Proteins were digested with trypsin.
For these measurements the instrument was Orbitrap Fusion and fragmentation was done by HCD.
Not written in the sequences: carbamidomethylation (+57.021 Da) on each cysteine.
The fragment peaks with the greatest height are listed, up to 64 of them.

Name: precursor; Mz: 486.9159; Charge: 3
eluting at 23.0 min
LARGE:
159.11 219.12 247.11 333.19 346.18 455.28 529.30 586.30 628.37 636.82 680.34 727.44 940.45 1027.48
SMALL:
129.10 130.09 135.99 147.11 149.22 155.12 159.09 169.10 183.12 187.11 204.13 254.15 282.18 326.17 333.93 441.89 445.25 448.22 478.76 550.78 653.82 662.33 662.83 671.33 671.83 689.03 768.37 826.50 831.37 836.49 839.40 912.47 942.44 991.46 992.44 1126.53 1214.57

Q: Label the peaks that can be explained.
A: 147.11 y1, 333.19 y2, 448.22 y3, 831.37 y7, 550.78 y9++, 586.30 y10++, 636.82 y11++, 680.34 y12++, 187.11 b2, 129.10 y1-H2O, 130.09 y1-NH3, 671.33 y12-H2O++, 671.83 y12-NH3++, 169.10 b2-H2O, 159.11 a2, 159.09 immonium W

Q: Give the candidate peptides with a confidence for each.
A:
1. VSTAIRPNGDDWK (secure)

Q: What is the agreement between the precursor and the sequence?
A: Error -0.3 ppm vs. calculated m/z 486.9160.

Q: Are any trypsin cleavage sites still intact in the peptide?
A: None present.

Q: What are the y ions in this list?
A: y1, y2, y3, y7, y9, y10, y11 and y12.